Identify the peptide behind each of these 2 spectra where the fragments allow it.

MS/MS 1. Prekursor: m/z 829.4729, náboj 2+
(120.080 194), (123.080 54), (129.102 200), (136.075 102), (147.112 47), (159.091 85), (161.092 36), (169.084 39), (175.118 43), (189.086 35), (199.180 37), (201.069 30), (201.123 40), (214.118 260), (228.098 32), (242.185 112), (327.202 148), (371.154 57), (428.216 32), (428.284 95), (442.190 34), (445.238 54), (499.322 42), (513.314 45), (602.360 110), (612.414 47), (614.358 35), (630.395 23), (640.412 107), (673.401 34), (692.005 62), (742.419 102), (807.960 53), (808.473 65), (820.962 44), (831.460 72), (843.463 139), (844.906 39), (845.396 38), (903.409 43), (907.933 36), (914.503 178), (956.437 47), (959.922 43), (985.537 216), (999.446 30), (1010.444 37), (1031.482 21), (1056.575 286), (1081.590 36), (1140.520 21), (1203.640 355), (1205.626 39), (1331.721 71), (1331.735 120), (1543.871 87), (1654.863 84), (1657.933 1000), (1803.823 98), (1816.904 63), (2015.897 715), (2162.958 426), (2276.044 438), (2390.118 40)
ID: [+43.0058]-AVLKFAAATGATPIAGR
Reliability: 80%
Could also be: none in contention
Measured neutral mass: 1656.931 Da
Annotation: 1657.93 [p] | 1203.64 [y13] | 1056.58 [y12] | 214.12 [b2] | 985.54 [y11] | 120.08 [F immonium] | 914.50 [y10] | 327.20 [b3] | 843.46 [y9] | 1331.74 [y14] | 602.36 [b5] | 742.42 [y8] | 513.31 [y5] | 820.96 [p-NH3++] | 175.12 [y1] | 614.36 [y6] | 673.40 [b6]

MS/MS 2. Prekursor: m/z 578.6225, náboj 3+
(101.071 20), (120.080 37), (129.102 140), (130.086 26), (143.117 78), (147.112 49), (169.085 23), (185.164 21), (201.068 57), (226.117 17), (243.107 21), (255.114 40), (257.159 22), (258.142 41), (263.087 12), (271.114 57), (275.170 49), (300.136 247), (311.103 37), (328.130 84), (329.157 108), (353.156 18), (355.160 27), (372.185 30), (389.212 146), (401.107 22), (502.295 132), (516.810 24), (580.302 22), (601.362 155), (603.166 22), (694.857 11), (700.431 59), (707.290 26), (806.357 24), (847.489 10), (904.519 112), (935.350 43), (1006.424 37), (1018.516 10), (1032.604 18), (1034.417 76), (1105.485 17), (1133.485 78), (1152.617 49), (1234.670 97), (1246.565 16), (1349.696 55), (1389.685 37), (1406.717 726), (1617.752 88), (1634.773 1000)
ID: no peptide assigned
Measured neutral mass: 1732.846 Da

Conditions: Organisms in this study: Homo sapiens and Mus musculus. The study asks how polyglutamine-expanded huntingtin disrupts translation, leading to ribosome pausing, collisions and eIF5A depletion in Huntington's disease models. Proteomics was done on isolated polysomes, including RNase-digested polysomes, and on detergent-resistant aggregate fractions from HD mouse brain and cultured cells. Proteins were proteolysed with trypsin. Charge deconvolution was applied to those fragments whose charge was readable.